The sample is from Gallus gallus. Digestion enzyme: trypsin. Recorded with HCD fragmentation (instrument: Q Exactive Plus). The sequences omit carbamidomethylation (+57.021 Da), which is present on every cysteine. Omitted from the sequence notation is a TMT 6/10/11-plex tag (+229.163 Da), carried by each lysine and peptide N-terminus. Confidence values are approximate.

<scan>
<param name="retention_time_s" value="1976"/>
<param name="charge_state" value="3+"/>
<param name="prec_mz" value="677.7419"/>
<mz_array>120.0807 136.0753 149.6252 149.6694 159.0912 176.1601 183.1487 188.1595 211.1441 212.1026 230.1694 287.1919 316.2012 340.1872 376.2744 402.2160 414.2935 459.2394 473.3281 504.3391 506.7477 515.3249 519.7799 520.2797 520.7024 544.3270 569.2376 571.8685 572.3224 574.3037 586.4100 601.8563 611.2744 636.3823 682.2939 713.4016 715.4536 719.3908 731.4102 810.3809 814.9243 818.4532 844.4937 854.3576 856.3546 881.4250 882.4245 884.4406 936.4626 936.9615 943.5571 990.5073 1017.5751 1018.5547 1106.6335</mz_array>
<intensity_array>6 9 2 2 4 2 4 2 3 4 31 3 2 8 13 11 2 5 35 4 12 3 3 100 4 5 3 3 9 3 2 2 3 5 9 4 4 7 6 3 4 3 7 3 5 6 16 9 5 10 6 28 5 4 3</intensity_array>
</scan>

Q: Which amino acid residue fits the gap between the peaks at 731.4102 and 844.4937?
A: The spacing comes out at 113.0835. That corresponds to leucine or isoleucine (L/I), residue mass 113.0841.

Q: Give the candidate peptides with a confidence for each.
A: AIESTLVYPIELPK
Confidence: secure, 99%

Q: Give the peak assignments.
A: 136.0753 Y immonium, 230.1694 cleaved tag, 340.1872 internal PIE, 376.2744 y1, 414.2935 b2, 473.3281 y2, 586.4100 y3, 713.4016 b5-H2O, 715.4536 y4, 731.4102 b5, 844.4937 b6, 943.5571 b7, 1106.6335 b8

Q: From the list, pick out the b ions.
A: b2, b5, b6, b7 and b8.